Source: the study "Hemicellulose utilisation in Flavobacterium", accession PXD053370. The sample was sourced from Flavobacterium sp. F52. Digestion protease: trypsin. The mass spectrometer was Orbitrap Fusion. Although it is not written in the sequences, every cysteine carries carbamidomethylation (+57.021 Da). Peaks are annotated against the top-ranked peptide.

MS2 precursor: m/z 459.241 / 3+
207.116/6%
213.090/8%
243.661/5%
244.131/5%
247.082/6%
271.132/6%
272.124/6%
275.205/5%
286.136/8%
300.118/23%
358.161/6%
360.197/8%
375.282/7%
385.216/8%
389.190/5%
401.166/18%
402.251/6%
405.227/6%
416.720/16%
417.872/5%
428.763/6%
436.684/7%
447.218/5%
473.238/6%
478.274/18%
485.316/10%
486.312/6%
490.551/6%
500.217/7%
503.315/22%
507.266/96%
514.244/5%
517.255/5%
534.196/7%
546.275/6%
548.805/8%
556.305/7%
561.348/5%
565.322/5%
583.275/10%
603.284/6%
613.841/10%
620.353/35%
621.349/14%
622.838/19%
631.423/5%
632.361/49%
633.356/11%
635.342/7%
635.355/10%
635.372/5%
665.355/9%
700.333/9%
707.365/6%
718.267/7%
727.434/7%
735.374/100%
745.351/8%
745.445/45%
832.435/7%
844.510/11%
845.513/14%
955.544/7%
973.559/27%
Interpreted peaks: 275.205 [y2 +KK]; 503.315 [y4 +EV]; 632.361 [y5 +E]; 745.445 [y6 +L]; 844.510 [y7 +V]; 973.559 [y8 +E]; 565.322 [y10^2 +GV]; 622.838 [y11^2 +D]; 485.316 [y4-18]; 727.434 [y6-18]; 955.544 [y8-18]; 478.274 [y8-18^2]; 613.841 [y11-18^2]; 272.124 [internal DGV]; 286.136 [internal GVE]; 358.161 [internal EEV]; 401.166 [internal DGVE]
Proposed sequence: MDGVEVLEEVKK
ID confidence: very high, 99%
Other candidates: none close
Mods: none; Calculated monoisotopic mass: 1374.7065 Da; Share of listed intensity explained: 33%; Cleavages seen: 8 of 11; Neutral mass: 1374.701 Da